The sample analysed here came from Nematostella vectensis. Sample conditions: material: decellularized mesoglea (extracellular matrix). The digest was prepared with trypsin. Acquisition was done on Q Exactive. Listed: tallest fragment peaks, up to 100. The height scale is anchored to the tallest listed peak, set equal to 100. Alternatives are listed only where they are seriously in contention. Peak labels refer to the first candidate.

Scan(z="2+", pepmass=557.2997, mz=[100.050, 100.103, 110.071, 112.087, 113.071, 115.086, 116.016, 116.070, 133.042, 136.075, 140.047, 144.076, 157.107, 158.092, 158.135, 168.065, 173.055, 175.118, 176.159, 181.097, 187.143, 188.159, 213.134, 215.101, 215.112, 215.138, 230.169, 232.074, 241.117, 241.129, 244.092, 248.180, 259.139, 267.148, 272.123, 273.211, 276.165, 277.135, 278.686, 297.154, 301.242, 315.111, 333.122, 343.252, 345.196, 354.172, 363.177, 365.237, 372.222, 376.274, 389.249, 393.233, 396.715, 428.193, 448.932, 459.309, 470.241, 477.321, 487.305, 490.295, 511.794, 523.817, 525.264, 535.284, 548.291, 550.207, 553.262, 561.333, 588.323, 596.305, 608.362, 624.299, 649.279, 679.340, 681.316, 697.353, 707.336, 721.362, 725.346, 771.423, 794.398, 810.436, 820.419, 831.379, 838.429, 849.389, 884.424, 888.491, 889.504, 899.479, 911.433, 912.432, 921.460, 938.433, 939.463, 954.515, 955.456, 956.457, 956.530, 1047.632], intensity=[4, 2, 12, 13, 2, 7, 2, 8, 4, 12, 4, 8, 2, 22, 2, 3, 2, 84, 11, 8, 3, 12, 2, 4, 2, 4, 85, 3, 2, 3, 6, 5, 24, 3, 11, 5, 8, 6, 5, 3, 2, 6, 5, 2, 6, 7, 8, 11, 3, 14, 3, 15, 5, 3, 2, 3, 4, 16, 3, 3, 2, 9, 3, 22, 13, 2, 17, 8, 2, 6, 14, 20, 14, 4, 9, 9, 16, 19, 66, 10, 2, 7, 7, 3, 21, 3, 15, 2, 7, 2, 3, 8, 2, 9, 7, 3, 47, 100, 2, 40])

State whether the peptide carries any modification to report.
Yes, this peptide carries a TMT 6/10/11-plex tag on the N-terminus and carbamidomethylation on C2.

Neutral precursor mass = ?
Neutral mass: 1112.585 Da; formula: (m/z − 1.00728) × 2.

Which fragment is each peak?
y1 +R 175.118; y2 +T 276.165; y3 +I 389.249; y4 +T 490.295; y5 +A 561.333; y6 +C(+57.02) 721.362; b1 +(+229.16)-Y 393.233; b2 +C(+57.02) 553.262; b3 +A 624.299; b4 +T 725.346; b5 +I 838.429; y1-H2O 157.107; y1-NH3 158.092; y2-NH3 259.139; y3-NH3 372.222; b4-H2O 707.336; b5-H2O 820.419; b6-H2O 921.460; a1 365.237; a2 525.264; a3 596.305; a4 697.353; a5 810.436; precursor-H2O++ 548.291; int(C(+57.02)AT-H2O) 315.111; int(C(+57.02)AT) 333.122; imm. R-NH3 112.087; imm. C(cam) 133.042; imm. Y 136.075; tag ion 230.169

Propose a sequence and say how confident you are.
(+229.16)-YC(+57.02)ATITR (99%)

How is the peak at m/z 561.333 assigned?
m/z 561.333 is identified as y5, representing the last 5 residues (ATITR), charge 1+.

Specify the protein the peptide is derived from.
2-hydroxyacyl-CoA lyase 2 (NEMVEDRAFT_v1g131401, A7STP8), residues 130 to 136.

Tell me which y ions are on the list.
y1, y2, y3, y4, y5 and y6.